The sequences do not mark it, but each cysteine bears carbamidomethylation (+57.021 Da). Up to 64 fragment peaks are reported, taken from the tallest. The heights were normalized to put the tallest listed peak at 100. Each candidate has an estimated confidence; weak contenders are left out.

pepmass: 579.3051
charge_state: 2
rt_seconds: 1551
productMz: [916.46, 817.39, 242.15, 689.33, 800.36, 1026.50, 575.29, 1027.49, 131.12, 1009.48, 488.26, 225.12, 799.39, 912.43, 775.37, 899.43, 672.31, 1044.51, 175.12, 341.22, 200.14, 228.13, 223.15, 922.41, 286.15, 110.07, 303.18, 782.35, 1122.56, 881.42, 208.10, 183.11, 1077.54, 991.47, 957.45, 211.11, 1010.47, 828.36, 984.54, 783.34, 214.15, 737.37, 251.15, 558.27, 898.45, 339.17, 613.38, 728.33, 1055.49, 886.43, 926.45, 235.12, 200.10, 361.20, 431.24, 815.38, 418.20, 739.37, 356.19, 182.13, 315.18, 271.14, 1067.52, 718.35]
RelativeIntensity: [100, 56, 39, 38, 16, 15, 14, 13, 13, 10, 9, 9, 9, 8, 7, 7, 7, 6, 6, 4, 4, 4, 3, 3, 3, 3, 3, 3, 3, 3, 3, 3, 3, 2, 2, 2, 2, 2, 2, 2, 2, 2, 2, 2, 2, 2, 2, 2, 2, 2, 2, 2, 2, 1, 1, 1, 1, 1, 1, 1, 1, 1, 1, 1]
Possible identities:
1. IQVQNSGQQR (0.99)
PTMs: none | Chemical formula: C46H80N18O17 | Theoretical neutral mass: 1156.5949 Da | Backbone bonds with an ion: 9 of 9 | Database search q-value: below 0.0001 | Protein match: Tyrosinase copper-binding domain-containing protein (g.24547, A0A1B6ERM2) | Precursor neutral mass: 1156.596 Da
Fragment annotation: 175.12: y1; 200.14: int. QV-CO; 214.15: a2; 225.12: b2-NH3; 228.13: int. QV; 242.15: b2; 286.15: y2-NH3; 303.18: y2; 341.22: b3; 356.19: int. QVQ; 431.24: y3; 488.26: y4; 558.27: y5-NH3; 575.29: y5; 672.31: y6-NH3; 689.33: y6; 800.36: y7-NH3; 817.39: y7; 898.45: y8-H2O; 899.43: y8-NH3; 916.46: y8; 1026.50: y9-H2O; 1027.49: y9-NH3; 1044.51: y9
Another precursor seems to contribute: HIQAYDPHGGKDNER (3+), giving 251.15: b2; 418.20: y3; 718.35: y6; 728.33: b6; 775.37: y7; 912.43: y8; 1009.48: y9

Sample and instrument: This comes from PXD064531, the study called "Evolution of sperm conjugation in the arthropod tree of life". The sample: organism: Cuerna striata; material: spermatostyles (pooled from several males); extract: SDS-PAGE gel slice, in-gel tryptic digest; fraction: gel slice 3. The protein sample was treated with trypsin for digestion. Analysis was carried out on Orbitrap Fusion Lumos.